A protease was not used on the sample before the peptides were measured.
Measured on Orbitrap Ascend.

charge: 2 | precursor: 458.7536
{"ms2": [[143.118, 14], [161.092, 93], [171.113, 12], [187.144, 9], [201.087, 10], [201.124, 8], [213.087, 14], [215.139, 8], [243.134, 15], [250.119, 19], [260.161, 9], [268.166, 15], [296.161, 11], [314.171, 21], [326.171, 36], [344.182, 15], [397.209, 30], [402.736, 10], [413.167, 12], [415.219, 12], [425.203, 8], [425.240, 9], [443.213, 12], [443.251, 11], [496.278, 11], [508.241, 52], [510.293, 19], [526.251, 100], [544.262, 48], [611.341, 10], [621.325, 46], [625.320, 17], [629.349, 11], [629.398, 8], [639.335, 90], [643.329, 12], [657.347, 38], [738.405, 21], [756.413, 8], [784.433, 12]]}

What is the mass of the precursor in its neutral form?
Take the m/z, subtract 1.00728, multiply what remains by 2, and you get 915.493 Da.

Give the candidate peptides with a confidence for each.
  EAIETIVAA [99%]

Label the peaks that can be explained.
y2 +AA 161.092
y3 +V 260.161
b2 +EA 201.087
b3 +I 314.171
b4 +E 443.213
b5 +T 544.262
b6 +I 657.347
b7 +V 756.413
b3-18 296.161
b4-18 425.203
b5-18 526.251
b6-18 639.335
b7-18 738.405
a4 415.219
a6 629.349
internal VA-28 143.118
internal VA 171.113
internal TI-28 187.144
internal TI 215.139
internal IE 243.134
internal IET-18 326.171
internal IET 344.182
internal ETIV 443.251

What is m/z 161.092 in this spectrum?
You are looking at y2 at m/z 161.092, which corresponds to the last 2 residues (AA), charge 1+.

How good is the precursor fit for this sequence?
The theoretical m/z is 458.7529, which gives an error of +1.5 ppm.

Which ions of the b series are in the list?
b2, b3, b4, b5, b6 and b7.

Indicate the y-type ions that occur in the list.
y2 and y3.